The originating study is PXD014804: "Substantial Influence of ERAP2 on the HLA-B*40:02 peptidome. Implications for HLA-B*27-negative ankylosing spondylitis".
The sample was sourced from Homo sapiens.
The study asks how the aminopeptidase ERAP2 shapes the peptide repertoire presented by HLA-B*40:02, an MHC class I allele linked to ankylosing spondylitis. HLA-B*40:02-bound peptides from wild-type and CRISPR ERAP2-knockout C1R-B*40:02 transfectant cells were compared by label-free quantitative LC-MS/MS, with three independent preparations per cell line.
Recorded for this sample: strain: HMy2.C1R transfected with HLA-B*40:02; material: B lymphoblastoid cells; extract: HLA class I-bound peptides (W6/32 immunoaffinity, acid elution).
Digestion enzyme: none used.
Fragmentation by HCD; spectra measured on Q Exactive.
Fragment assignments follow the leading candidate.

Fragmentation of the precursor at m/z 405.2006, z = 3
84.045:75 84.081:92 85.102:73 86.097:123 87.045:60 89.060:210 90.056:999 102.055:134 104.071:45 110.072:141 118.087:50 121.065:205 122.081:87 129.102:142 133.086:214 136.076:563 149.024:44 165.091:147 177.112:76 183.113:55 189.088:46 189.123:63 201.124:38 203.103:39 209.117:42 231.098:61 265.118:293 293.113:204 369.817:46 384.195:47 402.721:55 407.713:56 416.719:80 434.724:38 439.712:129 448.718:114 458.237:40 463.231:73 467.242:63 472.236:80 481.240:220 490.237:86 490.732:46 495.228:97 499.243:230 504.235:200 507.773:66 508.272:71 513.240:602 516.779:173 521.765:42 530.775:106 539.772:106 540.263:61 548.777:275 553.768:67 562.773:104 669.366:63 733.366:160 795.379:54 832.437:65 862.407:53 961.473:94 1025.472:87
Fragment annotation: y1 at 90.056, y2 at 189.123, b2 at 293.113, b6 at 795.379, b7++ at 448.718, b8 at 1025.472, b8++ at 513.240, b9++ at 562.773, y5-H2O at 472.236, b7-H2O++ at 439.712, b8-CH4SO at 961.473, b8-H2O++ at 504.235, b9-H2O++ at 553.768, a2 at 265.118, internal-TE-CO at 203.103, internal-TE at 231.098, imm. E-H2O at 84.045, imm. K-NH3 at 84.081, imm. E at 102.055, imm. Y at 136.076
Top candidate: YEKRM(ox)ATEVA (confidence 98%)
Modified residues: oxidation on M5; Elemental formula: C51H84N14O18S; Precursor mass error: -0.7 ppm; Share of listed intensity explained: 49%; Protein: Small ribosomal subunit protein eS6 (RPS6, P62753); Residues: 28-37; Organism: Homo sapiens; Order not shown by the fragments: Y1-E2, K3-A6